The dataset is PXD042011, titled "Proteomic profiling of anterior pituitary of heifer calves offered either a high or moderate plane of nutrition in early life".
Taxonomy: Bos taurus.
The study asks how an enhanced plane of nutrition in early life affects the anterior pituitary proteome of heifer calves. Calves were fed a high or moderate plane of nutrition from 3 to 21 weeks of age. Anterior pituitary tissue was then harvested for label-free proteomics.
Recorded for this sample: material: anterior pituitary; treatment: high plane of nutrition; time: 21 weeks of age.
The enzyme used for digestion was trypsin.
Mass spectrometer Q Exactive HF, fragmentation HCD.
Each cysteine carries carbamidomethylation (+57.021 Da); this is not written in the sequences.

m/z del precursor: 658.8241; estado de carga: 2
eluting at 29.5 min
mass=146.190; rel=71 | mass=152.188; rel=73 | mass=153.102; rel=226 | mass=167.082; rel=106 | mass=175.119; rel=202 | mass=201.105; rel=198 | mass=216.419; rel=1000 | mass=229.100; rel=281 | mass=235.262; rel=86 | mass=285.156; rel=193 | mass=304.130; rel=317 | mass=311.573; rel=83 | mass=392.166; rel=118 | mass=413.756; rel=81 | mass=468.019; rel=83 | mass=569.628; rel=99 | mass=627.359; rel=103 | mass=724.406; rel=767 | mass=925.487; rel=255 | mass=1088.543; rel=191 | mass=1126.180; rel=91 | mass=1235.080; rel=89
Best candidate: PMYSNPPINGAR [0.90]
PTMs: none
Formula: C57H89N17O17S
Calculated mass: 1315.6343 Da
Precursor error: -0.5 ppm
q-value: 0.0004
Protein's organism: Bos taurus
Order taken from the database: P1-M2, S4-N5, P7-A11
Matched peaks:
  724.406 y7
  229.100 b2
  925.487 y9
  175.119 y1
  201.105 a2
  285.156 internal ING
  1088.543 y10
  392.166 b3
  627.359 y6